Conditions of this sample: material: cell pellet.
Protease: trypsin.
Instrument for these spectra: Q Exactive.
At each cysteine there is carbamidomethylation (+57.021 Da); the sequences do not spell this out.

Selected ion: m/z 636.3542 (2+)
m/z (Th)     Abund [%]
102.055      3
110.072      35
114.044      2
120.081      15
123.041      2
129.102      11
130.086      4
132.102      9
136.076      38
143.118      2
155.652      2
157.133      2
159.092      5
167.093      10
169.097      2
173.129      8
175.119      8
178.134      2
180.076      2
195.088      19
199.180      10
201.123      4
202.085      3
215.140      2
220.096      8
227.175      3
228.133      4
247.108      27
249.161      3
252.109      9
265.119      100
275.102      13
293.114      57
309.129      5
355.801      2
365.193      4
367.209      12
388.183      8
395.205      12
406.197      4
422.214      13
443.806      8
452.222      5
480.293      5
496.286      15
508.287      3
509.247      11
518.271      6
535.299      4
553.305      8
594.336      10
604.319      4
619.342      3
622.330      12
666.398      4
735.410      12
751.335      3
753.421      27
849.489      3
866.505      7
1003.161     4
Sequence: EYLISLGHGGLL (almost certain, 99%)
Modified residues: none | Calculated mass: 1270.6921 Da | Backbone bonds with an ion: 7 of 11 | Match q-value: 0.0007 | Protein match: Molybdopterin molybdenumtransferase (FUT82_13420, A0A0B7GRB2) | Order not shown by the fragments: E1-Y2, H8-L11
Ion assignments: a2 (265.12); b2 (293.11); Imm-Y (136.08); Imm-H (110.07); y8 (753.42); GH internal (195.09); y5 (496.29); b2-H2O (275.10); y8-H2O (735.41); SLGH internal (395.21); GH-CO internal (167.09); GHG internal (252.11); y1 (132.10); y6 (553.31); b3-H2O (388.18); IS-CO internal (173.13); y9 (866.51); GHGG internal (309.13); IS internal (201.12); b3 (406.20); y7 (666.40); LGHG internal (365.19); GGL internal (228.13); y2-H2O (227.18); a1 (102.06)